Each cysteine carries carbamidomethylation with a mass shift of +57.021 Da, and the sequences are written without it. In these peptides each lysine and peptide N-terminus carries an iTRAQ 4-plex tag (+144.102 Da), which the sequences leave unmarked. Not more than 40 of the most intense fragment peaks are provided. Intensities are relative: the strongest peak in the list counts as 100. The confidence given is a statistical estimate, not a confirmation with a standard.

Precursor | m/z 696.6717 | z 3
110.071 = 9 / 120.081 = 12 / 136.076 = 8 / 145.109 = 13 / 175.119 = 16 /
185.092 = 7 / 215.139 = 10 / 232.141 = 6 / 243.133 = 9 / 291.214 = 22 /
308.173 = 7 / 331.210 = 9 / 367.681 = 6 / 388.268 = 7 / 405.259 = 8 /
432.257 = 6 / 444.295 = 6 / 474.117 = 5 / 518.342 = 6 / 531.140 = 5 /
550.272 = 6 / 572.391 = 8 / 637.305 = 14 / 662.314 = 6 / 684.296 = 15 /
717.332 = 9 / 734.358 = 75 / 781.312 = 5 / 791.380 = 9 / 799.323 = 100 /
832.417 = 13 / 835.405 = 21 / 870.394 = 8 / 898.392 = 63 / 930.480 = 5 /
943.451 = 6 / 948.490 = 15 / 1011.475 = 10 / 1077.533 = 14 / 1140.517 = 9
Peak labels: 175.119 [y1], 550.272 [y4], 637.305 [y5], 734.358 [y6], 367.681 [y6++], 835.405 [y7], 948.490 [y8], 1077.533 [y9], 308.173 [b1], 684.296 [b5], 799.323 [b6], 898.392 [b7], 1011.475 [b8], 1140.517 [b9], 717.332 [y6-NH3], 930.480 [y8-H2O], 781.312 [b6-H2O], 870.394 [a7], 185.092 [internal-PS], 215.139 [internal-LT], 243.133 [internal-IE], 120.081 [Imm-F], 136.076 [Imm-Y], 145.109 [tag ion]
Peptide call: YSSSDDVIELTPSNFNR
Confidence in the match: firm
Calculated monoisotopic mass: 2086.9929 Da
Intensity explained: 78%
Bond coverage: 11 of 16
From protein: Protein disulfide-isomerase A6 (Pdia6, Q922R8)
Neutral mass: 2086.993 Da
Cleavage: one end was not made by the enzyme

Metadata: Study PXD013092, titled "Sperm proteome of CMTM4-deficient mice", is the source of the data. The sample comes from Mus musculus. Peptides were generated by digestion with trypsin. Run on Q Exactive.